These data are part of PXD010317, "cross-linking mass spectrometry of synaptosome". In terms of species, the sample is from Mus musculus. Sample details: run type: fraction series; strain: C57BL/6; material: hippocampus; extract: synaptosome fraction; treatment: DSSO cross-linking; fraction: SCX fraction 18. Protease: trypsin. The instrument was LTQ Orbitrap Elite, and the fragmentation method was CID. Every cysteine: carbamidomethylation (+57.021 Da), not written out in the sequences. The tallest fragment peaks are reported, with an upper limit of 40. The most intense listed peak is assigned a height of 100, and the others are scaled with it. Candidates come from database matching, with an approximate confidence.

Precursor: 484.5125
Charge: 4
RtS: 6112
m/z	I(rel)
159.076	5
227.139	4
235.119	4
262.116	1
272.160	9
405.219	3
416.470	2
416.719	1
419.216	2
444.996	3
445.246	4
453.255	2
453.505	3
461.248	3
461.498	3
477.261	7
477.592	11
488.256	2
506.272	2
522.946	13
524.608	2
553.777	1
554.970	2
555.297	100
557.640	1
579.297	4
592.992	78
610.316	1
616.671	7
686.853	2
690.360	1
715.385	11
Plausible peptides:
- SAIPHPLIMGVIRECGGK	strong
Molecular formula: C84H143N25O23S2; Calculated monoisotopic mass: 1934.0230 Da; Precursor mass error: -1.1 ppm; Protein: COP9 signalosome complex subunit 2 (Cops2, P61202); Location: 226-243; Organism: Mus musculus; Observed mass: 1934.021 Da
Fragment ions:
y15^3 555.297
y16^3 592.992
y14^3 522.946
y13^2 715.385
y13^3 isotope 477.592
b3 272.160
y17^3 616.671
y13^3 477.261
b2 159.076
y16^4 isotope 445.246
int PH 235.119
y16^4 444.996
b5 506.272
y9^2 488.256
y11^2 610.316
y10^2 553.777